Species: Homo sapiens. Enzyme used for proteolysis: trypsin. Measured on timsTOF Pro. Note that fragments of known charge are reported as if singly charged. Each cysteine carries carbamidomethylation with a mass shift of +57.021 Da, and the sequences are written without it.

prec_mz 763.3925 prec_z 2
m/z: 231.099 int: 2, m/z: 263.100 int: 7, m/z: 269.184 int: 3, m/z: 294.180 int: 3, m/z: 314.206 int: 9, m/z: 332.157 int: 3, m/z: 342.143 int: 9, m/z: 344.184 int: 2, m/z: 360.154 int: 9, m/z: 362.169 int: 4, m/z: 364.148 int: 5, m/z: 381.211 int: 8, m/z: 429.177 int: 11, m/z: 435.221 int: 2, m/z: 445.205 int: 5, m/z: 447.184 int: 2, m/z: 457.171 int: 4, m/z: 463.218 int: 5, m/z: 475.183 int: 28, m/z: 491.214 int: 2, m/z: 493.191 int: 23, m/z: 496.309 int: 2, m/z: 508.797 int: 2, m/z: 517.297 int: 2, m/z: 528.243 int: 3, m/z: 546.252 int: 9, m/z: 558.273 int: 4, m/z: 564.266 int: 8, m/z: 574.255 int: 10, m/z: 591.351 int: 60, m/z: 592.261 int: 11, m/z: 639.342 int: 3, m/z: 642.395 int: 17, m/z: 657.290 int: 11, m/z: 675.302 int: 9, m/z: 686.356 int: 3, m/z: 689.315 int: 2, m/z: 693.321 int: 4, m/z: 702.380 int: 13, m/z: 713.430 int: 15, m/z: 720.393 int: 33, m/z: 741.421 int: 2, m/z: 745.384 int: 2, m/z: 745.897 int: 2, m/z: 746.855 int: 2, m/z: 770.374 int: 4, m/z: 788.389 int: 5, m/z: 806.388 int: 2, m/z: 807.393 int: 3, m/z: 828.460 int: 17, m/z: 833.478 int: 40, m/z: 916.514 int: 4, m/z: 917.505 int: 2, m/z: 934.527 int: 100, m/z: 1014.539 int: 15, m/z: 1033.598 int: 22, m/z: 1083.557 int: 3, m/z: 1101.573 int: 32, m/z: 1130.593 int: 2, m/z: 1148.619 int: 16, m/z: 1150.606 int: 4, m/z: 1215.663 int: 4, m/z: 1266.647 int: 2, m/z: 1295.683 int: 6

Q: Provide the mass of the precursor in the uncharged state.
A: In daltons, 1524.770, from (m/z − 1.00728) × 2.

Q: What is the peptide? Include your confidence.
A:
* ETFDVTLEPLSFK (99%)

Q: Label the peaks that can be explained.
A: 231.099 = b2+; 294.180 = y2+; 314.206 = int. VTL; 344.184 = int. TLE; 360.154 = b3-H2O+; 362.169 = int. FDV; 364.148 = int. TFD; 381.211 = y3+; 463.218 = int. TFDV; 475.183 = b4-H2O+; 493.191 = b4+; 508.797 = y9-NH3++; 517.297 = y9++; 564.266 = a5+; 574.255 = b5-H2O+; 591.351 = y5+; 592.261 = b5+; 639.342 = y11-H2O++; 675.302 = b6-H2O+; 693.321 = b6+; 702.380 = y6-H2O+; 720.393 = y6+; 788.389 = b7-H2O+; 806.388 = b7+; 833.478 = y7+; 916.514 = y8-H2O+; 917.505 = y8-NH3+; 934.527 = y8+; 1033.598 = y9+; 1130.593 = y10-H2O+; 1148.619 = y10+; 1295.683 = y11+

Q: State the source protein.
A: Coagulation factor XIII A chain (F13A1, P00488), residues 572 to 584.

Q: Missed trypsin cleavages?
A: None.